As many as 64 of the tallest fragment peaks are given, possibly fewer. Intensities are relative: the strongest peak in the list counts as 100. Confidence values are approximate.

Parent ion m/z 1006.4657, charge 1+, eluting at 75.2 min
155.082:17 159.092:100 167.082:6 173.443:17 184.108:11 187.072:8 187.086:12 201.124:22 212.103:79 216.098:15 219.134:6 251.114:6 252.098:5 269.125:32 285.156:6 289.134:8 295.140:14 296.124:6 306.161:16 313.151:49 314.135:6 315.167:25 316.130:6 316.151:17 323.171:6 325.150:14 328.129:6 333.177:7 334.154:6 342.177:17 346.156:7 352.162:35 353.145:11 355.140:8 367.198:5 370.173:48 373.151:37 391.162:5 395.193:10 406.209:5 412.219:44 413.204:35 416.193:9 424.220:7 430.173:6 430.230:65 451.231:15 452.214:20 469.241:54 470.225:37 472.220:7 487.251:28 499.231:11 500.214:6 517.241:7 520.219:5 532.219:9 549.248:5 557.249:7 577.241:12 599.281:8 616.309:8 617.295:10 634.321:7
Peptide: GEWFGPNTV (almost certain, 99%)
Formula: C47H63N11O14
Cleavages seen: 6 of 8
Protein: Cysteine protease ATG4A (ATG4A, Q8WYN0)
Matched peaks: 159.092 (imm(W)), 212.103 (int. PN), 430.230 (y4+), 469.241 (y5-H2O+), 313.151 (int. PNT), 370.173 (int. GPNT), 412.219 (y4-H2O+), 373.151 (b3+), 470.225 (y5-NH3+), 413.204 (y4-NH3+), 269.125 (int. GPN), 487.251 (y5+), 315.167 (y3-H2O+), 201.124 (y2-H2O+), 155.082 (int. GP), 306.161 (int. WF-CO), 216.098 (int. NT), 295.140 (int. PNT-H2O), 577.241 (b5+), 184.108 (int. PN-CO), 617.295 (y6-NH3+), 416.193 (int. FGPN), 187.072 (b2+), 616.309 (y6-H2O+), 634.321 (y6+), 333.177 (y3+), 334.154 (int. WF), 219.134 (y2+), 316.130 (int. EW), 549.248 (a5+), 520.219 (b4+)

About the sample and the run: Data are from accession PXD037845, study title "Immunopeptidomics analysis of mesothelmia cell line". The biological material was derived from Homo sapiens. The peptides were analyzed without enzymatic digestion. Measurements were performed with Orbitrap Fusion as the instrument.